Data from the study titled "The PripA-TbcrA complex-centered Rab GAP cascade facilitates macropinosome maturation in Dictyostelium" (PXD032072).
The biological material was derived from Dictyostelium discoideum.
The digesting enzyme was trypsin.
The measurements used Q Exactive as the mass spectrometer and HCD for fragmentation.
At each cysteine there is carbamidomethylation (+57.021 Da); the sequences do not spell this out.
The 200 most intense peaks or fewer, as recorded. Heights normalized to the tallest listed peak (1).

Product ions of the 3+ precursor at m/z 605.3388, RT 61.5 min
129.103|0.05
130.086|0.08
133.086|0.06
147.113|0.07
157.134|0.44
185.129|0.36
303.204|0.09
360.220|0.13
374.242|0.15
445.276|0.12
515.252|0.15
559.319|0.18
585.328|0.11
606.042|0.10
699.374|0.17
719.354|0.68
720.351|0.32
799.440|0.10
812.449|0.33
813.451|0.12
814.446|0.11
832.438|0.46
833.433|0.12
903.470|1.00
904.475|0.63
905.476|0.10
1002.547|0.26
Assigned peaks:
129.103 → y1-H2O
130.086 → y1-NH3
147.113 → y1
157.134 → a2
185.129 → b2
303.204 → y3
374.242 → y4
445.276 → y5
559.319 → y6
585.328 → b6
699.374 → b7
719.354 → y7
720.351 → y7 iso1
812.449 → b8
813.451 → b8 iso1
832.438 → y8
903.470 → y9
904.475 → y9 iso1
905.476 → y9 iso2
1002.547 → y10
Possible identities:
* LAITADNLVALCNAAGVK [very strong, 99%]
Modifications: only the fixed ones
Formula: C78H136N22O25S
Calculated mass: 1812.9768 Da
Precursor mass error: +9.8 ppm
Backbone bonds with an ion: 12 of 17
Organism: Dictyostelium discoideum
Precursor neutral mass: 1812.995 Da
Order taken from the database: L1-A2, I3-D6, G16-V17